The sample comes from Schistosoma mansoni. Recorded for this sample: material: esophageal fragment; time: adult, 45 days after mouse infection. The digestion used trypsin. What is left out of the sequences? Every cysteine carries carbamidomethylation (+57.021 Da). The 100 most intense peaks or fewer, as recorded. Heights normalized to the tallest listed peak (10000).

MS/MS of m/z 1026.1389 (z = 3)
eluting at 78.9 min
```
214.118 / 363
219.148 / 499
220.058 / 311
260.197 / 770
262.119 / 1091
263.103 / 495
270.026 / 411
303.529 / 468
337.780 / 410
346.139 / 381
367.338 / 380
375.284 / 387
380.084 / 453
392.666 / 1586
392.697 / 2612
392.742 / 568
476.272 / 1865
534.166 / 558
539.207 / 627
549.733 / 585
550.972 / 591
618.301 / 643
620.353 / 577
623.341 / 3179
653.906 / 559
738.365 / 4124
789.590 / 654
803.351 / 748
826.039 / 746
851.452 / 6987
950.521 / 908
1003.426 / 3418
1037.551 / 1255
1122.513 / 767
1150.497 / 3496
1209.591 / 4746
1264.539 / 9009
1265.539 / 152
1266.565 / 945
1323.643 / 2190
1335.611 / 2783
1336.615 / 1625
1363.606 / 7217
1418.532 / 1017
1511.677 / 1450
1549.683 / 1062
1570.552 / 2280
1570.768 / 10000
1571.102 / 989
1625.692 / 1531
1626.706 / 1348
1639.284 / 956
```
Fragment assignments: y2 +IK = 260.197, y4 +SE = 476.272, y5 +F = 623.341, y6 +D = 738.365, y7 +I = 851.452, y8 +V = 950.521, y9 +S = 1037.551, y11 +GD = 1209.591, y12 +N = 1323.643, b5 = 534.166, b7 +LR = 803.351, b9 +EA = 1003.426, b10 +F = 1150.497, b11 +N = 1264.539, b12 +V = 1363.606, b14 +FD = 1625.692, y14-NH3 = 1549.683, a12 = 1335.611, internal NV = 214.118, internal FN = 262.119, internal FD = 263.103, b11+i = 1265.539, a12+i = 1336.615, b14+i = 1626.706
Candidate: SSDDELREAFNVFDQNGDSVIDFSEIK
Confidence in the match: confident, 99%
Modifications: none
Formula: C132H198N34O51
Calculated monoisotopic mass: 3075.3945 Da
Error: +0.1 ppm
Share of listed intensity explained: 66%
Bond coverage: 16 of 26
Stretches of unproven order: S1-E5, L6-R7, E8-A9, F13-D14, G17-D18, S24-E25, I26-K27